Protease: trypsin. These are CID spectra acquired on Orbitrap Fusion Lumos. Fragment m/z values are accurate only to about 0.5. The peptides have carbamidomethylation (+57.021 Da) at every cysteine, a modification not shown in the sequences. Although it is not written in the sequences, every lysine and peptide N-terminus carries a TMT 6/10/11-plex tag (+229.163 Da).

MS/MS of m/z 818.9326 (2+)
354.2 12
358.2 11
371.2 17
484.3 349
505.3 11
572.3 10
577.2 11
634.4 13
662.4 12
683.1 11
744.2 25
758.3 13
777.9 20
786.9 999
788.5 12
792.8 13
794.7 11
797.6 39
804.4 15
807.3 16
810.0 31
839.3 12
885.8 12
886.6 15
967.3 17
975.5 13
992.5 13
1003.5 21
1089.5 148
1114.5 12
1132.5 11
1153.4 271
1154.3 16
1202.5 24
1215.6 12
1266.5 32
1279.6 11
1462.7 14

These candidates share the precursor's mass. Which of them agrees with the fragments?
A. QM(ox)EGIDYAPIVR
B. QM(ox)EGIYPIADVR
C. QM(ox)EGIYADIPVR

Select C (QM(ox)EGIYADIPVR). Matched b and y ions: 10 for A, 9 for B and 13 for C.

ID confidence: confident, 99%
Peak annotations: 371.2 -> y3, 484.3 -> y4, 810.0 -> precursor-18(2+), 1003.5 -> y9, 1153.4 -> b8, 1154.3 -> b8 isotope, 1266.5 -> b9, 1462.7 -> b11